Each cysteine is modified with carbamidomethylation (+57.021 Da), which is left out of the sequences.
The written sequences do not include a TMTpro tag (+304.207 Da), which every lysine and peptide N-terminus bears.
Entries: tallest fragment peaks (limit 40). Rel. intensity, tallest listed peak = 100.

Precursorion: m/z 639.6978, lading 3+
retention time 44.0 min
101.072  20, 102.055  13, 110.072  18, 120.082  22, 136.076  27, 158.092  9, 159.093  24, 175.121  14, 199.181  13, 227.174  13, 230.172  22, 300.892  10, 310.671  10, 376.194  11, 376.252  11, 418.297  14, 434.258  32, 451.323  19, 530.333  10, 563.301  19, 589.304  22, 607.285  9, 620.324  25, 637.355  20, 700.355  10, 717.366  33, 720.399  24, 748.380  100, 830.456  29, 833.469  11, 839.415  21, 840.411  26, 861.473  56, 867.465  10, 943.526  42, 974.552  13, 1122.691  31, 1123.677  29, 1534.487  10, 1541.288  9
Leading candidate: EEGQLILLQNVSNR
Chance of being right: 0.99
Runners-up: none
Chemical formula: C76[13C]7H142N22[15N]2O27 | Intensity explained: 55% | From protein: 85/88 kDa calcium-independent phospholipase A2 (Pla2g6, P97819) | Protein positions: 40-53 | Protein's organism: Mus musculus | Precursor neutral mass: 1916.072 Da | Order not fixed by the main ion series: N10-V11, S12-N13
Peak assignments:
ion	m/z
y1	175.121
y3	376.194
y5	589.304
y6	717.366
y7	830.456
y8	943.526
b1	434.258
b2	563.301
b3	620.324
b4	748.380
b5	861.473
b6	974.552
y1-NH3	158.092
a5	833.469
int LI-CO	199.181
int LI	227.174
imm. Q	101.072
imm. E	102.055

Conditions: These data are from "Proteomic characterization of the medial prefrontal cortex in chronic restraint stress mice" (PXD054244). Sample from Mus musculus. Recorded for this sample: material: medial prefrontal cortex. Digestion: trypsin. These spectra were measured on Orbitrap Fusion Lumos.